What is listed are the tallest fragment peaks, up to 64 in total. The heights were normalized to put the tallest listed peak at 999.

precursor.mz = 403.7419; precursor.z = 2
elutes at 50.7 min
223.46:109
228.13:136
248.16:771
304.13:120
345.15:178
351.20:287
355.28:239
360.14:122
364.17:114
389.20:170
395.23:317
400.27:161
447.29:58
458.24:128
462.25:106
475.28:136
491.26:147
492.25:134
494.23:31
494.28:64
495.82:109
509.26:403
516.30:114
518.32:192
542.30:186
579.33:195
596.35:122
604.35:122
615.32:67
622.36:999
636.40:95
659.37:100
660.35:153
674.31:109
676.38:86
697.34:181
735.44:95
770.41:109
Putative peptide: ALLNFTK
Confidence: 99%
Elemental formula: C38H63N9O10; Calculated monoisotopic mass: 805.4698 Da; Error: -0.7 ppm; Explained intensity: 42%; Cleavages seen: 4 of 6; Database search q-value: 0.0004; Protein: Efflux transporter, RND family, MFP subunit (Fjoh_4132, A5FCD4); Taxon: Flavobacterium johnsoniae; Observed mass: 805.469 Da; Stretches of unproven order: L3-N4, T6-K7
Fragment annotation: 228.13 int. LN, 248.16 y2, 395.23 y3, 491.26 y4-18, 492.25 y4-17, 542.30 b5-17, 604.35 y5-18, 622.36 y5, 735.44 y6

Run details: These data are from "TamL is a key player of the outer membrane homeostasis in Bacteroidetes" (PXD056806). The sample under study is from Flavobacterium johnsoniae. The protease used was trypsin. Source instrument: timsTOF Pro.